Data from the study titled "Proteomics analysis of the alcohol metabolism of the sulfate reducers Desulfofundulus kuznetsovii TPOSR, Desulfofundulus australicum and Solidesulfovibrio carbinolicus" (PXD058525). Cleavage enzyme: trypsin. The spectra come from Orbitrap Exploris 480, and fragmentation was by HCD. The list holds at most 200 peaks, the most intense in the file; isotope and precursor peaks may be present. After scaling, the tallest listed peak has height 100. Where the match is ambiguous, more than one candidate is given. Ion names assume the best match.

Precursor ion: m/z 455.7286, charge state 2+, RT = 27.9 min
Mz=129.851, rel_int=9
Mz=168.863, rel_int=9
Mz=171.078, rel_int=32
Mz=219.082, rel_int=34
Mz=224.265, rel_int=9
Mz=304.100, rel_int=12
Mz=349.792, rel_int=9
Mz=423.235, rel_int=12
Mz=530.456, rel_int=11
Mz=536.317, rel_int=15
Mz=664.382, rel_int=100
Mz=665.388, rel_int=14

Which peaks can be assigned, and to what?
423.24 y3+; 536.32 y4+; 664.38 y6+; 304.10 b3+; 219.08 a2+; 665.39 y6+ isotope

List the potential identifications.
DMGALFTR
How sure: 99%

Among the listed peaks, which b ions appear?
b3.

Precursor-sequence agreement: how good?
The m/z calculates to 455.7262, so the error is +5.3 ppm.